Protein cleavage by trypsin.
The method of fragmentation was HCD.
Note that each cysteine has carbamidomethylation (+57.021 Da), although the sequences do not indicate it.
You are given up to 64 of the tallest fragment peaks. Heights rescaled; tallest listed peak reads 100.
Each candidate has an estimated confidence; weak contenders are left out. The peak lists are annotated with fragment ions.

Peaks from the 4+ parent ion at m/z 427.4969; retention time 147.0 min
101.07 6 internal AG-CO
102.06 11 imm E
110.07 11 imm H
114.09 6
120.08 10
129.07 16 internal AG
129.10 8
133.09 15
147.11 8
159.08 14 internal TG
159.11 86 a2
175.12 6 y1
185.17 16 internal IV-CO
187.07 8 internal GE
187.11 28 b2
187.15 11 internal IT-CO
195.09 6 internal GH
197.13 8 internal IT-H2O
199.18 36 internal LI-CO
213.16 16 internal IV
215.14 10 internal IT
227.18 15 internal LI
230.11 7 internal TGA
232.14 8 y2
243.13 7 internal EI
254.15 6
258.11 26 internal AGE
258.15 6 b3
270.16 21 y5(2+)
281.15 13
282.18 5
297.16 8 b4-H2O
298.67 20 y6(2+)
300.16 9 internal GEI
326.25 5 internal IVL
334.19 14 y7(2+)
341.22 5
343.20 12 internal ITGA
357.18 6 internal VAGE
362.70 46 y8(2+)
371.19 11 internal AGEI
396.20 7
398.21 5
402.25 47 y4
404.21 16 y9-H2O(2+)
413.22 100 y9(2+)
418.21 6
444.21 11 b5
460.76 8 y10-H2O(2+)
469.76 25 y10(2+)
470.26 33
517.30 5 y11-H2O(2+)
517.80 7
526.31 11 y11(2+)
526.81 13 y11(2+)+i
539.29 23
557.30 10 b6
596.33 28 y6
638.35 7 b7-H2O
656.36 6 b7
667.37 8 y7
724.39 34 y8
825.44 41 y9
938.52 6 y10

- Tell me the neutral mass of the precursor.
  By the relation M = (m/z − 1.00728) × 4, M is 1705.958 Da.

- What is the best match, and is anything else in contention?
  SVAGEIVLITGAGHGIGR
Certainty: 99%

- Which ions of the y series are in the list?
  y1, y2, y4, y5, y6, y7, y8, y9, y10 and y11.